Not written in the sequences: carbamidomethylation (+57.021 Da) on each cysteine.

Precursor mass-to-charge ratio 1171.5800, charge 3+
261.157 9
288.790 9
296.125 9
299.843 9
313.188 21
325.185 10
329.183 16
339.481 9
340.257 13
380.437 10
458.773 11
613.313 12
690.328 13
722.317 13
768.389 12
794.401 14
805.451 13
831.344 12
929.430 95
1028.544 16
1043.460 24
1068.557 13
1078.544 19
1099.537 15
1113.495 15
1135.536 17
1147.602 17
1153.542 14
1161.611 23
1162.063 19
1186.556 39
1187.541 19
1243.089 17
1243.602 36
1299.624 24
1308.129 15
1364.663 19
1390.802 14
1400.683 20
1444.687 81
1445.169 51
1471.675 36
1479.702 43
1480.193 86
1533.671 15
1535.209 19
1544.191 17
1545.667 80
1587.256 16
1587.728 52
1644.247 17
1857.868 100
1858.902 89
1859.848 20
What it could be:
* ILLSQACLEISEAQVPSKPFQNVEFCDFSR (60%)
Labelled peaks:
261.157 9 ?
288.790 9 ?
296.125 9 ?
299.843 9 ?
313.188 21 internal-PSK
325.185 10 internal-QVP
329.183 16 internal-LSQ
339.481 9 ?
340.257 13 b3
380.437 10 ?
458.773 11 ?
613.313 12 ?
690.328 13 ?
722.317 13 ?
768.389 12 ?
794.401 14 ?
805.451 13 ?
831.344 12 y6
929.430 95 y15²⁺
1028.544 16 b9
1043.460 24 ?
1068.557 13 ?
1078.544 19 ?
1099.537 15 ?
1113.495 15 ?
1135.536 17 ?
1147.602 17 ?
1153.542 14 ?
1161.611 23 b21-H2O²⁺
1162.063 19 ?
1186.556 39 y20²⁺
1187.541 19 ?
1243.089 17 y21²⁺
1243.602 36 ?
1299.624 24 ?
1308.129 15 ?
1364.663 19 ?
1390.802 14 ?
1400.683 20 ?
1444.687 81 ?
1445.169 51 ?
1471.675 36 ?
1479.702 43 y25²⁺
1480.193 86 y25²⁺ M+1
1533.671 15 ?
1535.209 19 y26-NH3²⁺
1544.191 17 ?
1545.667 80 y12
1587.256 16 y27²⁺
1587.728 52 ?
1644.247 17 ?
1857.868 100 y15
1858.902 89 ?
1859.848 20 ?

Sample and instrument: The sample derives from Homo sapiens. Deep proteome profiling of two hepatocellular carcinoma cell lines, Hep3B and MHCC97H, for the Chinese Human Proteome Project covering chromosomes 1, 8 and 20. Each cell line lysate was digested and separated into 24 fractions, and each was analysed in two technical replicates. Sample conditions: run type: fraction series; strain: Hep3B; material: cells; health: hepatocellular carcinoma; method: Q Exactive, data-dependent LC-MS/MS; fraction: fraction 14. Peptide fragmentation: HCD.